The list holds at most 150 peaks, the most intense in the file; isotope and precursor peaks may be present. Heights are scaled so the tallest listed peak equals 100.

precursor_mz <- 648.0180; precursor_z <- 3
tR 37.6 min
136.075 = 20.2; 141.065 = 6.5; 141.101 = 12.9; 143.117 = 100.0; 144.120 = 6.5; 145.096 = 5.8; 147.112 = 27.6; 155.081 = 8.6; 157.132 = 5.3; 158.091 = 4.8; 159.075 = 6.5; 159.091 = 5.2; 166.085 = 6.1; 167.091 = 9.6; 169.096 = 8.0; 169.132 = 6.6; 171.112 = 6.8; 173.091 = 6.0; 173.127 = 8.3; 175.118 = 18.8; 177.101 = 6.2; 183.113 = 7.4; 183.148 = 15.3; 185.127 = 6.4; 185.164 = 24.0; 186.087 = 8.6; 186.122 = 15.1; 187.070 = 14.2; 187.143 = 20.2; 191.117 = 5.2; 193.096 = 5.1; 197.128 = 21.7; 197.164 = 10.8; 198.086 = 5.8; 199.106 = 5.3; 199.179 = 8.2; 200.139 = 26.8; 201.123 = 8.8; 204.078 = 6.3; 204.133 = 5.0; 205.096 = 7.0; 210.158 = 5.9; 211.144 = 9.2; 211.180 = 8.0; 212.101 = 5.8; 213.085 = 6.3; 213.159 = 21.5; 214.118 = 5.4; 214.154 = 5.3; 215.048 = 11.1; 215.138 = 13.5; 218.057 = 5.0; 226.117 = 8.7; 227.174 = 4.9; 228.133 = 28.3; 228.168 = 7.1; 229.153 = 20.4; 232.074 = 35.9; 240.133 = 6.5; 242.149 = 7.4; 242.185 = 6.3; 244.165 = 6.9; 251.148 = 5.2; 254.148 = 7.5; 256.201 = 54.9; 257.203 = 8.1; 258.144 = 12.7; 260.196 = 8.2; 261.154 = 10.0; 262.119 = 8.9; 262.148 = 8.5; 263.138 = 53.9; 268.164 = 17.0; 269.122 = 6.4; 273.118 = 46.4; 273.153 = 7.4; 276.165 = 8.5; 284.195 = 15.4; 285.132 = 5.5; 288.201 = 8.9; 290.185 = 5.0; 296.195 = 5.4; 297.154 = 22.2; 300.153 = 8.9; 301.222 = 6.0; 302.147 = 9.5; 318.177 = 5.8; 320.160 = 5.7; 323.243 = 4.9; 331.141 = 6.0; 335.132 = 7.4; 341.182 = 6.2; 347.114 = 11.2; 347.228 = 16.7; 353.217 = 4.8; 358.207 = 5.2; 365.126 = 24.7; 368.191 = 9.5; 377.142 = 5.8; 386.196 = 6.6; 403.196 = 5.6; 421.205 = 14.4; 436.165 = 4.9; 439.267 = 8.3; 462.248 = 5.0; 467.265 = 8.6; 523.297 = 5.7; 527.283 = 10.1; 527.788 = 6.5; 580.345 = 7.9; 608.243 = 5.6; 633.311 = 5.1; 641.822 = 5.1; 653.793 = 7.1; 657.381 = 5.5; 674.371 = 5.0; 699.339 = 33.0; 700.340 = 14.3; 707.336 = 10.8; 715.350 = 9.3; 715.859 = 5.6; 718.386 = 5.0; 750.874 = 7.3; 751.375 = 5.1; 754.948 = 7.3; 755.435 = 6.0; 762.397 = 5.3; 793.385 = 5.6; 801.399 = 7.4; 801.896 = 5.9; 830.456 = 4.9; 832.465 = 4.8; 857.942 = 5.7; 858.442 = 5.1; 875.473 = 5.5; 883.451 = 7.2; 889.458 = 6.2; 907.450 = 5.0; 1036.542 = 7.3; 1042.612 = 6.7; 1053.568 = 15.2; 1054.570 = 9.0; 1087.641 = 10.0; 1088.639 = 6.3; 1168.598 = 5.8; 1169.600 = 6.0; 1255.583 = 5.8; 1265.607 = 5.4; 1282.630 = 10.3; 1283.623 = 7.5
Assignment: KVITAFNDGLNH(cam)LDSLK
Confidence in the match: 0.30
Other candidates: KVITAFNDGLNHLD(cam)SLK (confidence 0.05)
The fragments leave the site open.
Neutral mass: 1941.032 Da
Fragment assignments under the best match: 147.112 y1; 347.228 y3; 1053.568 y9; 1282.630 y11; 527.283 y9^2+; 715.350 y12^2+; 211.144 b2-NH3; 1054.570 y9 isotope; 260.196 y2; 1283.623 y11 isotope; 801.399 y14^2+; 1036.542 y9-NH3; 750.874 y13^2+; 883.451 y7; 228.168 b2; 527.788 y9^2+ isotope; 242.185 y2-H2O; 889.458 b16-H2O^2+; 1169.600 y10 isotope; 210.158 b2-H2O; 801.896 y14^2+ isotope; 1168.598 y10; 857.942 y15^2+; 1265.607 y11-NH3; 751.375 y13^2+ isotope; 858.442 y15^2+ isotope; 641.822 y11^2+; 633.311 y11-NH3^2+; 462.248 y4; 323.243 b3-H2O

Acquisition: The sample: genotype: wild type. Digestion: trypsin. The peptide ions were fragmented by HCD.